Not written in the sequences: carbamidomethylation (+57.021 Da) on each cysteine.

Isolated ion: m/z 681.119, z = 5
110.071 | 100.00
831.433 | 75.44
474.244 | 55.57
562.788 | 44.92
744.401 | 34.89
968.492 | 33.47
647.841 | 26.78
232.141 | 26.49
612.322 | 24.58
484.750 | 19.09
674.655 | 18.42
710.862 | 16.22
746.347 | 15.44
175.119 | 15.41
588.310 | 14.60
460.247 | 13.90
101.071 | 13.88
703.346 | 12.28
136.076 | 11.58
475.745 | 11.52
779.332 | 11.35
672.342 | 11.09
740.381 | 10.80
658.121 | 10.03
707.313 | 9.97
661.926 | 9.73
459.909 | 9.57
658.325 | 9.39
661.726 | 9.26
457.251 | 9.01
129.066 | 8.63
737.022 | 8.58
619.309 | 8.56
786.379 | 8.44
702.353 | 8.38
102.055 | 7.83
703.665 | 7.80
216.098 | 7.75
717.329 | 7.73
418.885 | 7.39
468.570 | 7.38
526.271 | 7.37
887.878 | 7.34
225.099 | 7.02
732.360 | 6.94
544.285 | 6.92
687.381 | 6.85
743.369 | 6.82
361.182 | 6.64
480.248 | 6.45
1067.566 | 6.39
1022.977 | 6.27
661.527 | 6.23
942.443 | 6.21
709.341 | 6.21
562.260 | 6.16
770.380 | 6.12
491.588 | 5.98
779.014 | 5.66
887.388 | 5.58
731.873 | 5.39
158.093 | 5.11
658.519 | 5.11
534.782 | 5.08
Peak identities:
Imm-H: 110.07
y11^2+: 562.79
y13^2+: 647.84
y12^2+: 612.32
y1: 175.12
Imm-Q: 101.07
y7: 703.35
b16^2+: 779.33
b7: 672.34
y15^2+: 740.38
b5: 457.25
Imm-E: 102.06
internal SGA: 216.10
b6-18: 526.27
b6: 544.29
y20^2+: 1022.98
y15-17^2+: 731.87
y1-17: 158.09
Call: RGVSGSQASDSEGHSDFSEGQAVGAHRQSGAGQR selected as M+2 [90%]
Modifications: none | Calculated mass: 3398.5332 Da | Explained intensity: 36% | Bonds covered: 11 of 33 | Organism: Mus musculus | Precursor neutral mass: 3400.559 Da (M+2 peak) | Residues whose order the peaks leave open: R1-G5, A8-H14, S15-D16, F17-E19, G20-Q21, G24-R27, Q28-Q33

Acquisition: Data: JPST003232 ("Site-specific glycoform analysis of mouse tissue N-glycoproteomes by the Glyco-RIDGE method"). Sample species: Mus musculus. Protease used: trypsin. Analysis was carried out on LTQ Orbitrap Velos.